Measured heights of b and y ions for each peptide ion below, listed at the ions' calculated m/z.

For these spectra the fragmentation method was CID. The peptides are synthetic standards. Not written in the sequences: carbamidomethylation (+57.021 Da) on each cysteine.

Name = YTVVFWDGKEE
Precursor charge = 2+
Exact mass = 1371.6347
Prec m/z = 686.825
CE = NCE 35
mass;relative abundance [%];annotation
265.1183;6;b2
277.1030;4;y2
289.1268;1;y5++
364.1867;9;b3
382.1665;1;y6++
405.1980;4;y3
455.7007;2;y7++
462.2195;15;y4
463.2551;21;b4
505.2349;1;y8++
548.7767;1;b9++
577.2464;26;y5
605.2930;2;y10++
610.3235;10;b5
613.2980;15;b10++
763.3257;65;y6
796.4028;8;b6
910.3941;100;y7
911.4298;46;b7
968.4512;3;b8
1009.4625;40;y8
1096.5463;24;b9
1108.5310;23;y9
1209.5786;2;y10
1225.5887;22;b10

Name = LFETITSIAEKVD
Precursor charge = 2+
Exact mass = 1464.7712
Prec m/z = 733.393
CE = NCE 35
mass;relative abundance [%];annotation
233.1132;8;y2
261.1598;5;b2
361.2082;12;y3
381.2056;1;y7++
390.2024;5;b3
488.2715;1;y9++
490.2508;10;y4
491.2500;7;b4
538.7953;1;y10++
561.2878;24;y5
603.3167;4;y11++
604.3341;24;b5
617.3399;39;b11++
666.8741;100;b12++
674.3719;10;y6
705.3818;33;b6
761.4039;14;y7
792.4138;4;b7
862.4517;34;y8
905.4979;14;b8
975.5357;6;y9
976.5350;9;b9
1076.5834;8;y10
1105.5775;27;b10
1205.6260;10;y11
1233.6725;46;b11
1332.7410;2;b12
1352.6943;1;y12

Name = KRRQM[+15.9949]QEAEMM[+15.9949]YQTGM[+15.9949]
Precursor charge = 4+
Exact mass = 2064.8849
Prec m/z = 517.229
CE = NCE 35
mass;relative abundance [%];annotation
147.7730;1;b3+++
166.0532;8;y1
221.1559;1;b3++
223.0747;4;y2
282.1572;1;b6+++
285.1852;1;b4++
285.2033;1;b2
324.1224;5;y3
325.1714;1;b7+++
435.5448;38;b10+++
441.3045;1;b3
452.1810;8;y4
484.5566;48;b11+++
487.2534;3;b7++
538.9110;19;b12+++
581.5972;24;b13+++
587.2933;1;b9++
615.2443;28;y5
615.2798;28;b14+++
634.2869;100;b15+++
646.6039;1;y15+++
652.8135;16;b10++
716.3984;1;b5
726.3312;11;b11++
762.2797;5;y6
807.8629;1;b12++
871.8922;1;b13++
891.3517;1;y14++
893.3202;1;y7
922.4160;1;b14++
950.9268;1;b15++
973.4996;1;b7

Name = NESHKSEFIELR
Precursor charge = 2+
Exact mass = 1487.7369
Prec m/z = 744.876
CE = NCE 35
mass;relative abundance [%];annotation
244.0928;3;b2
288.2030;24;y2
331.1248;2;b3
342.1590;2;b6++
417.2456;7;y3
447.2400;1;y7++
468.1837;13;b4
480.2145;4;b8++
511.2875;3;y8++
530.3297;10;y4
579.8170;35;y9++
596.2787;25;b5
601.2778;45;b10++
623.3329;64;y10++
657.8199;3;b11++
677.3981;23;y5
683.3107;8;b6
687.8542;37;y11++
806.4407;18;y6
812.3533;8;b7
893.4727;100;y7
959.4218;7;b8
1021.5677;58;y8
1072.5059;8;b9
1158.6266;15;y9
1201.5483;28;b10
1245.6586;7;y10
1314.6324;9;b11
1374.7012;1;y11

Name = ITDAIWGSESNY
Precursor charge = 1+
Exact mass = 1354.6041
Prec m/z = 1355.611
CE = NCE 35
mass;relative abundance [%];annotation
383.1561;1;y3
401.2031;3;b4
512.1987;2;y4
514.2871;5;b5
599.2308;7;y5
656.2522;11;y6
700.3665;23;b6
757.3879;15;b7
842.3315;100;y7
844.4199;8;b8
955.4156;48;y8
973.4625;37;b9
1026.4528;6;y9
1060.4945;20;b10
1141.4796;3;y10
1174.5375;43;b11
1242.5273;2;y11

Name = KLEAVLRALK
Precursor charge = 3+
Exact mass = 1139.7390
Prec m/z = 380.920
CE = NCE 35
mass;relative abundance [%];annotation
147.1128;7;y1
166.1206;1;y3++
186.1181;1;b3++
242.1863;2;b2
244.1712;1;y4++
260.1969;1;y2
271.1708;1;b5++
300.7132;1;y5++
327.7129;1;b6++
331.2340;2;y3
350.2474;2;y6++
371.2289;3;b3
385.7660;11;y7++
405.7634;2;b7++
441.2820;24;b8++
442.2660;4;b4
450.2873;39;y8++
487.3351;3;y4
497.8240;12;b9++
506.8293;100;y9++
541.3344;2;b5
600.4191;6;y5
654.4185;1;b6
699.4875;3;y6
770.5247;5;y7
810.5196;1;b7
881.5567;1;b8
899.5673;1;y8

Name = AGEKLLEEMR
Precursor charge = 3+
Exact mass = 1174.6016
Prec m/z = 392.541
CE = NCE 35
mass;relative abundance [%];annotation
129.0659;13;b2
153.5834;1;y2++
175.1190;15;y1
218.1047;2;y3++
250.1474;2;b5++
258.1085;4;b3
282.6259;6;y4++
306.1594;26;y2
306.6894;26;b6++
339.1680;8;y5++
371.2107;30;b7++
386.2034;17;b4
435.2020;48;y3
459.7575;13;y7++
499.2875;11;b5
501.2522;2;b9++
524.2788;41;y8++
552.7896;100;y9++
564.2446;32;y4
612.3715;17;b6
677.3287;2;y5
741.4141;3;b7
790.4128;1;y6
870.4567;1;b8
918.5077;1;y7

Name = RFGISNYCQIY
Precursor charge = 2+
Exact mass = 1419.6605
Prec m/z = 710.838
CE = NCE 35
mass;relative abundance [%];annotation
281.1608;1;b5++
295.1652;4;y2
304.1768;2;b2
338.1823;1;b6++
361.1983;1;b3
419.7140;1;b7++
423.2238;2;y3
474.2823;6;b4
499.7293;3;b8++
561.3143;6;b5
563.7585;24;b9++
583.2545;4;y4
620.3006;100;b10++
675.3573;9;b6
746.3178;2;y5
838.4206;6;b7
860.3607;3;y6
947.3928;3;y7
998.4512;5;b8
1060.4768;1;y8
1117.4983;1;y9
1126.5099;13;b9
1239.5939;3;b10
1264.5667;1;y10

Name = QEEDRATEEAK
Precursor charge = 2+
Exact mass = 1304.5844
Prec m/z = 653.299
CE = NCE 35
mass;relative abundance [%];annotation
218.1499;46;y2
289.1450;26;y5++
347.1925;32;y3
387.1510;26;b3
402.7141;22;y7++
460.2276;81;y8++
476.2351;6;y4
480.2069;43;b8++
502.1780;39;b4
524.7489;14;y9++
577.2828;44;y5
580.2467;44;b10++
589.2702;60;y10++
648.3199;29;y6
804.4210;77;y7
919.4479;12;y8
959.4065;63;b8
1048.4906;7;y9
1088.4491;100;b9
1159.4862;56;b10
1177.5331;8;y10